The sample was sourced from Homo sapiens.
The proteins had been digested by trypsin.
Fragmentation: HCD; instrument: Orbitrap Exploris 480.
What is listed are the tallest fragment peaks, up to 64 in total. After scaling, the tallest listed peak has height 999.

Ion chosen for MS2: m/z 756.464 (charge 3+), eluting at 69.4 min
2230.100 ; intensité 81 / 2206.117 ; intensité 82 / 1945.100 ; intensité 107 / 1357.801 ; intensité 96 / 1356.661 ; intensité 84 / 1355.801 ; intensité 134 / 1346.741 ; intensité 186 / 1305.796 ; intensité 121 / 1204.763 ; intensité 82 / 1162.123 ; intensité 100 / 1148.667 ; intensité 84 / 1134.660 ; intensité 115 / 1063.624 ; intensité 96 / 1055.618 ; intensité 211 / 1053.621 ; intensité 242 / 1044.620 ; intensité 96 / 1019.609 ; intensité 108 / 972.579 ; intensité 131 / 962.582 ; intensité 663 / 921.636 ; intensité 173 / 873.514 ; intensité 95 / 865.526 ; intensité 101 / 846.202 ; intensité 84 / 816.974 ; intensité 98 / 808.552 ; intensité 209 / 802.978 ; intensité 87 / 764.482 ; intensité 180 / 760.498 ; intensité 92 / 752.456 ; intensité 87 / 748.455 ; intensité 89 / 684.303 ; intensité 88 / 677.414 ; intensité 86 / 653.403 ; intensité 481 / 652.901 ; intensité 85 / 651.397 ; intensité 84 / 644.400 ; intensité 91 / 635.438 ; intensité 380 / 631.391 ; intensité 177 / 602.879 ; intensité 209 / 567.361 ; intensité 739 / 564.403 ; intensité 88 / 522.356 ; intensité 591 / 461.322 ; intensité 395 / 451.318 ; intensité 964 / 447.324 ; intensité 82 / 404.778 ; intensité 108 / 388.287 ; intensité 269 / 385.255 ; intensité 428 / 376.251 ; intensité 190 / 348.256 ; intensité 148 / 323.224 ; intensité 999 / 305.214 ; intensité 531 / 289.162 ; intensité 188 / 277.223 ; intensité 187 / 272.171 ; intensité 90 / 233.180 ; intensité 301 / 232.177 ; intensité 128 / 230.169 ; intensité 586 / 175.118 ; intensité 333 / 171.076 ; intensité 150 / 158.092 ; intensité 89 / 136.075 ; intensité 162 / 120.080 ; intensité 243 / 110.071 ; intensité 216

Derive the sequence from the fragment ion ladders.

Since the precursor at m/z 756.464 has charge 3+, its neutral mass is 2266.370 Da.

With water plus a proton (19.018) as the starting point, the y ladder from the C-terminus reads:
y1 451.318: +432.300 = K(+304.21)
y2 522.356: +71.038 = A
y3 635.438: +113.082 = L/I
y4 764.482: +129.044 = E
y5 865.526: +101.044 = T
y6 962.582: +97.056 = P
y7 1063.624: +101.042 = T
y8 1134.660: +71.036 = A
y10 1346.741: +212.081 = a gap that fits D + P (order open)
From the last y ion to the whole peptide (MH+): 920.64 = residues left unassigned

Beginning at a proton (1.007), read the b ions from the N-terminus:
b1 376.251: +375.244 = A with the terminal +304.21
b2 808.552: +432.301 = K(+304.21)
b3 921.636: +113.084 = L/I
b(n) 1305.796: +384.160 = residues left unassigned

These singly charged ions give only part of the sequence: [TMTpro]-AK[TMTpro]L<gap 212.081>ATPTELAK[TMTpro]. Mass does not tell L from I, so L stands for either.

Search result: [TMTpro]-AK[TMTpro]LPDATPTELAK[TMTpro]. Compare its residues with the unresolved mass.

212.081 Da is PD, whose residues add up to 212.080.
Peptide mass: 2266.372 Da (calculated).

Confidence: almost certain
Ion assignments: 305.214 is whole tag, 348.256 is a1, 376.251 is b1, 404.778 is b2^2, 451.318 is y1, 461.322 is b3^2, 522.356 is y2, 567.361 is b5^2, 602.879 is b6^2, 635.438 is y3, 644.400 is b7-H2O^2, 653.403 is b7^2, 752.456 is b9^2, 764.482 is y4, 808.552 is b2, 816.974 is b10^2, 865.526 is y5, 873.514 is b11^2, 921.636 is b3, 962.582 is y6, 1063.624 is y7, 1134.660 is y8, 1305.796 is b7, 1346.741 is y10